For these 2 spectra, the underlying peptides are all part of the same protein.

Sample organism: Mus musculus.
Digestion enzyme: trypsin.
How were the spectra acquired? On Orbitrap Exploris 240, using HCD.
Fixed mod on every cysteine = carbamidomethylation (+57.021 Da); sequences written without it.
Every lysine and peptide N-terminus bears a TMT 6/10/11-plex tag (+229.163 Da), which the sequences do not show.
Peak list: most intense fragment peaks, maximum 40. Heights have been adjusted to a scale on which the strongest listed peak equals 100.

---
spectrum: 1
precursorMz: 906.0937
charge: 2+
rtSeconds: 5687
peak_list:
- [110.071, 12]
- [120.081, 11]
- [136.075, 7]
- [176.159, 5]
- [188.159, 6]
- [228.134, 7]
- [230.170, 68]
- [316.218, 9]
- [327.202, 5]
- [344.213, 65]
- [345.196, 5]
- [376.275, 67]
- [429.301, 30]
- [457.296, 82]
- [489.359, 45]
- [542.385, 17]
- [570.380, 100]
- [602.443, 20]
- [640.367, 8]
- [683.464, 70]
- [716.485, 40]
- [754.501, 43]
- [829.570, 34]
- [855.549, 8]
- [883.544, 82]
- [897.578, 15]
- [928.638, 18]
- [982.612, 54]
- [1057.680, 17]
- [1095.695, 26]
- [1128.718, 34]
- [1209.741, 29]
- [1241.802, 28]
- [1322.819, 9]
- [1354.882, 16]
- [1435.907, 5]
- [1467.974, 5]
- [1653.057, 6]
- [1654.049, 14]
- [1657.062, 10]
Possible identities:
1) NLLLAEVINIIK [99%]
Peak identities:
- b3, 570.380
- b2, 457.296
- b6, 883.544
- b4, 683.464
- whole tag, 230.170
- y1, 376.275
- b1, 344.213
- b7, 982.612
- y2, 489.359
- b5, 754.501
- y4, 716.485
- y8, 1128.718
- y5, 829.570
- a2, 429.301
- b9, 1209.741
- y9, 1241.802
- b8, 1095.695
- y3, 602.443
- y6, 928.638
- a3, 542.385
- y7, 1057.680
- y10, 1354.882
- precursor-NH3++, 897.578
- b10, 1322.819
- a1, 316.218
- a6, 855.549
- IN internal, 228.134
- VIN internal, 327.202
- y11, 1467.974
- b11, 1435.907

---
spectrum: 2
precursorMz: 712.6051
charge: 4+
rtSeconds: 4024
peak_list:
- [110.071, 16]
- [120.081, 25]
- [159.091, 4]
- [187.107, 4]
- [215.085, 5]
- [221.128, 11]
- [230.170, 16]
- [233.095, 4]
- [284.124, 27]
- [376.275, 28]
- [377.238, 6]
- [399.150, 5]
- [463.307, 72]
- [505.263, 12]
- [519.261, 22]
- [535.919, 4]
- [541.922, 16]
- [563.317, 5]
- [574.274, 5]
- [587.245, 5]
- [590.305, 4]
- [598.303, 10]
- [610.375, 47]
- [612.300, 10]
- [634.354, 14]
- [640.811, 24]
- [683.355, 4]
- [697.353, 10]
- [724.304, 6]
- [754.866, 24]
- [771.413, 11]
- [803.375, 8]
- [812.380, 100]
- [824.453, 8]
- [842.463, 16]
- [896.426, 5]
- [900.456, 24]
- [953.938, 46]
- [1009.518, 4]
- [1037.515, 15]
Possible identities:
1) FWAHEHWGLDDPADVMTFSK [99%]
Peak identities:
- b11++, 812.380
- y2, 463.307
- y3, 610.375
- b14++, 953.938
- y1, 376.275
- DPA internal, 284.124
- imm F, 120.081
- b8++, 640.811
- b10++, 754.866
- b5, 900.456
- b6++, 519.261
- whole tag, 230.170
- imm H, 110.071
- y5, 842.463
- b11+++, 541.922
- b6, 1037.515
- b3, 634.354
- b4, 771.413
- b9++, 697.353
- b7++, 612.300
- b11-H2O++, 803.375
- y5-H2O, 824.453
- b1, 377.238
- b2, 563.317
- b13++, 896.426
- b12+++, 574.274
- DDPA internal, 399.150
- MT-H2O internal, 215.085
- a6, 1009.518
- imm W, 159.091
- MT internal, 233.095

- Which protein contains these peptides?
  4-aminobutyrate aminotransferase, mitochondrial (Abat, P61922).

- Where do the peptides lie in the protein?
  FWAHEHWGLDDPADVMTFSK (338-357), NLLLAEVINIIK (389-400).

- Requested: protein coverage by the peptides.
  6% coverage, from 32 of 500 residues.